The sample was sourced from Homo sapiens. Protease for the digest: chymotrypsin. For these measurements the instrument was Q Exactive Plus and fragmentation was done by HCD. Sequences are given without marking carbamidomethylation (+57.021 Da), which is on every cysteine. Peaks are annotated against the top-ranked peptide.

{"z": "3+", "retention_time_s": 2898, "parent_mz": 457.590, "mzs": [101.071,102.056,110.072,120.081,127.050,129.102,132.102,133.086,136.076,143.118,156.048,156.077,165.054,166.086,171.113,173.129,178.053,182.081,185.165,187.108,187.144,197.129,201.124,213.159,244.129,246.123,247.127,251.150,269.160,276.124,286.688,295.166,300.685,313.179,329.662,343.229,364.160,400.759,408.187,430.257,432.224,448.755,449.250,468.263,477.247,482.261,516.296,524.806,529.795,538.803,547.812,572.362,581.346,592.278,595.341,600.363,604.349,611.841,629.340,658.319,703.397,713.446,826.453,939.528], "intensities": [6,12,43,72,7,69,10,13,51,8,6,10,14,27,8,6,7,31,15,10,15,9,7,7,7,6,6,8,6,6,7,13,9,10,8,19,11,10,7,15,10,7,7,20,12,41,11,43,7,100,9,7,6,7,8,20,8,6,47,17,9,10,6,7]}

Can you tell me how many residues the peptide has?
The peptide is 11 residues long.

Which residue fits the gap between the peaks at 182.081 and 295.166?
Between the peaks lies a gap of 113.085, matching leucine or isoleucine (L/I), for which the residue mass is 113.084.

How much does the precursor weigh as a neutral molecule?
By the relation M = (m/z − 1.00728) × 3, M is 1369.748 Da.

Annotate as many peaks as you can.
102.056: immonium E
110.072: immonium H
120.081: immonium F
136.076: immonium Y
182.081: y1
251.150: internal-HL
295.166: y2
329.662: y5^2
364.160: internal-PEH
432.224: y3
477.247: internal-PEHL
529.795: b9-H2O^2
538.803: b9^2
595.341: b10^2
600.363: internal-PRKAF
629.340: y10^2
658.319: y5
713.446: b6

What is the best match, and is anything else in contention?
IPRKAFPEHLY (99%)

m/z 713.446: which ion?
What appears at m/z 713.446 is b6, namely the first 6 residues (IPRKAF), charge 1+.